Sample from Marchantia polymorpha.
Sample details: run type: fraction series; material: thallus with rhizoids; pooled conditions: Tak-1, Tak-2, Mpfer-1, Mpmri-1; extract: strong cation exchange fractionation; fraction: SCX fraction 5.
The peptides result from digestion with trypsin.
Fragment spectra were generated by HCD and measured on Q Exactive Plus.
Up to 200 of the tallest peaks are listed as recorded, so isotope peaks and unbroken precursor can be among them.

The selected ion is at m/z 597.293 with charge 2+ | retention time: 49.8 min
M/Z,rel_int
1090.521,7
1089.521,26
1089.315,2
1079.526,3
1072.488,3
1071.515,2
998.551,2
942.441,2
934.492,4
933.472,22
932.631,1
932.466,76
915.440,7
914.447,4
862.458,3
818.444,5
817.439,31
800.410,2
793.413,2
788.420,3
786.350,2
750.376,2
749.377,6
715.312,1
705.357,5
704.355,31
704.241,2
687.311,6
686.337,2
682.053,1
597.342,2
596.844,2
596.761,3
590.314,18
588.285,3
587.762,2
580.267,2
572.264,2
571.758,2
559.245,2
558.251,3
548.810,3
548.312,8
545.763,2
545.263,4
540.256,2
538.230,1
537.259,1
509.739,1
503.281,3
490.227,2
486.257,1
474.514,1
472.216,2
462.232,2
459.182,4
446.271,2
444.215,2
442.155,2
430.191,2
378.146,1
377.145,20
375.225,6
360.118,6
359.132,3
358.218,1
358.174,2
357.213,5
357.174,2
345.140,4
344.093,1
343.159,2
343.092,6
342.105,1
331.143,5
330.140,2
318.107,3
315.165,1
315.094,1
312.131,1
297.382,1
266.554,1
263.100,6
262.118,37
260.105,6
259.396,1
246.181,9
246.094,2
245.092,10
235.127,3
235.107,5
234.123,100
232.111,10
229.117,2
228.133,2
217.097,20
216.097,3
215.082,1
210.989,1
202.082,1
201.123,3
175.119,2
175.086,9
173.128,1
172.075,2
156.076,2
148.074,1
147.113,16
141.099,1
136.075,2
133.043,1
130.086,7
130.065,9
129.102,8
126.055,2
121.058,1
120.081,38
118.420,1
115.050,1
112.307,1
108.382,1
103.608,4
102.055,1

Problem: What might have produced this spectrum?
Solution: NFDLNSQEVK (99%)

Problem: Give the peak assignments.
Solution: y1 = 147.113, y2 = 246.181, y3 = 375.225, y4 = 503.281, y5 = 590.314, y6 = 704.355, y7 = 817.439, y8 = 932.466, y9 = 1079.526, b2 = 262.118, b3 = 377.145, b4 = 490.227, y1-H2O = 129.102, y1-NH3 = 130.086, y3-H2O = 357.213, y4-NH3 = 486.257, y7-NH3 = 800.410, y8-NH3 = 915.440, b2-NH3 = 245.092, b3-H2O = 359.132, b3-NH3 = 360.118, b4-H2O = 472.216, a2 = 234.123, a4 = 462.232, precursor-H2O^2 = 588.285, int. DL-CO = 201.123, int. NS = 202.082, int. SQ = 216.097, int. LN = 228.133, int. DL = 229.117, int. FD-CO = 235.107, int. FD = 263.100, int. NSQ-H2O = 312.131, int. LNS = 315.165, int. NSQ = 330.140, int. DLN = 343.159, int. SQE = 345.140, int. QEV = 357.174, int. DLNS = 430.191, int. NSQE = 459.182, imm. E = 102.055, imm. F = 120.081, a2 M+1 = 235.127, b2-NH3 M+1 = 246.094, y3-H2O M+1 = 358.218, b3 M+1 = 378.146, y6 M+1 = 705.357, y7 M+1 = 818.444, y8 M+1 = 933.472
Likely co-fragmented peptide: C(+57.02)VAISTDASLR, 2+, precursor 596.80. Ions: y1 = 175.119, b2 = 260.105, b3 = 331.143, y4 = 446.271, y7 = 749.377, y8 = 862.458